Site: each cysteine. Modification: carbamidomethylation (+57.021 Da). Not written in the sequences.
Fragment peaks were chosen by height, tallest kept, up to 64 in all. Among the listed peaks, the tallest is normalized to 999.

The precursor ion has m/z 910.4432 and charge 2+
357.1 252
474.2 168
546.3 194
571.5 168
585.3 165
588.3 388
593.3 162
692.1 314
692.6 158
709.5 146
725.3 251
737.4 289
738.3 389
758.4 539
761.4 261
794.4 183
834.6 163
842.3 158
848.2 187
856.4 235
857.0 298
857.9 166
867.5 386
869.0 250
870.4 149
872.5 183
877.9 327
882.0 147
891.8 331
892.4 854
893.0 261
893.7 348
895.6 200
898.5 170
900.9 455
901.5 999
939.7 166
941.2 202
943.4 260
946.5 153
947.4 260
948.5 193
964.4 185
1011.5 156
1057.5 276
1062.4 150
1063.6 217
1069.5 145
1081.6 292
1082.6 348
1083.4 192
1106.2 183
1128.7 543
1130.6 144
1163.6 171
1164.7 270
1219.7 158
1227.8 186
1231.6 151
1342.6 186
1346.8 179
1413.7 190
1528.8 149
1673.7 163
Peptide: KYDADVANSFYNLATK, near certain, 99%
Formula: C82H122N20O27; Share of listed intensity explained: 30%; Cleavages seen: 11 of 15; Protein: Methyltransferase type 11 domain-containing protein (AB1Y20_001905, A0AB34J6E6); Position in protein: 239-254; Observed mass: 1818.872 Da
Peaks accounted for:
y5	546.3
b5	593.3
b6	692.1
y6	709.5
y7	856.4
precursor-18(2+)	901.5
y8	943.4
b9-18	946.5
b9-17	947.4
b9-17 iso1	948.5
b9	964.4
y9	1057.5
y10	1128.7
y11	1227.8
y12	1342.6
y13	1413.7
y14	1528.8
b15	1673.7

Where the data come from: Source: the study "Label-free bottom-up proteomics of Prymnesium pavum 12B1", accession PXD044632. Sample source (organism): Prymnesium parvum. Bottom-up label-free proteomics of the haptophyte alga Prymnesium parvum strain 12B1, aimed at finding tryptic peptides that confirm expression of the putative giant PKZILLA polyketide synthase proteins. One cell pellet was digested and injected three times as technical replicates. Sample details: strain: 12B1; material: lyophilized cell pellet; extract: tryptic peptides (urea/SDS lysate). The peptides come from proteins digested with trypsin. The peptide ions were fragmented by CID; the mass spectrometer was Orbitrap Fusion. Fragments were measured at unit resolution, so match them within 0.5 m/z.